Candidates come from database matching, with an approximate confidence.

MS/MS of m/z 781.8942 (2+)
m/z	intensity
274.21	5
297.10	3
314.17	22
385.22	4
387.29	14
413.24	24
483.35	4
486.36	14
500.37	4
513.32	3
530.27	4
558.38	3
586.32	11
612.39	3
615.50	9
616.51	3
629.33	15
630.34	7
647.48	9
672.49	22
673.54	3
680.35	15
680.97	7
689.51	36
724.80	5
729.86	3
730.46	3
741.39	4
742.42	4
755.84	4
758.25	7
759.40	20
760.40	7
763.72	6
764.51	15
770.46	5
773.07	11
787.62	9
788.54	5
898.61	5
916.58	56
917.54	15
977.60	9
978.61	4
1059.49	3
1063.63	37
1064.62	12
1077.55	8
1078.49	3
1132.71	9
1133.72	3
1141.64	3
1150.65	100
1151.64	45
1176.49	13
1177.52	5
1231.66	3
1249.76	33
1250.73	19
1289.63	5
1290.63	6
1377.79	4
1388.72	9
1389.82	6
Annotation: {"y(2)": 274.21, "y(3)": 387.29, "y(4)": 486.36, "y(5)": 615.50, "y(6)": 672.49, "y(7)": 787.62, "y(8)": 916.58, "y(9)": 1063.63, "y(10)": 1150.65, "y(11)": 1249.76, "y(12)": 1377.79, "y(12)++": 689.51, "b(3)": 314.17, "b(4)": 413.24, "b(5)": 500.37, "b(6)": 647.48, "b(10)": 1077.55, "b(11)": 1176.49, "b(12)": 1289.63, "b(13)": 1388.72, "y(7)-NH3": 770.46, "y(8)-H2O": 898.61, "y(10)-H2O": 1132.71, "y(11)-H2O": 1231.66, "b(3)-NH3": 297.10, "b(5)-NH3": 483.35, "b(6)-H2O": 629.33, "b(7)-NH3": 759.40, "b(10)-H2O": 1059.49, "prec-H2O++": 773.07, "y(5) iso1": 616.51, "y(6) iso1": 673.54, "b(7)-NH3 iso1": 760.40, "y(7) iso1": 788.54, "y(8) iso1": 917.54, "y(9) iso1": 1064.62, "b(10) iso1": 1078.49, "y(10)-H2O iso1": 1133.72, "y(10) iso1": 1151.64, "b(11) iso1": 1177.52, "y(11) iso1": 1250.73, "b(13) iso1": 1389.82}
Best hit: NAQVSFEN[Deamidated]GEVLVR - firm
Modifications: deamidation on N8 | Formula: C67H107N19O24 | Theoretical neutral mass: 1561.7736 Da | Precursor error: +0.1 ppm | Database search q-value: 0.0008 | Precursor neutral mass: 1561.774 Da | Order not shown by the fragments: N1-A2

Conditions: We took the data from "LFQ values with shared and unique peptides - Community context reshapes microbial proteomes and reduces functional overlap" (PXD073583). Conditions of this sample: medium: YCFA medium. Proteolysis was carried out with trypsin. Fragmentation technique: CID. Expect fragment mass errors of up to 0.5 m/z.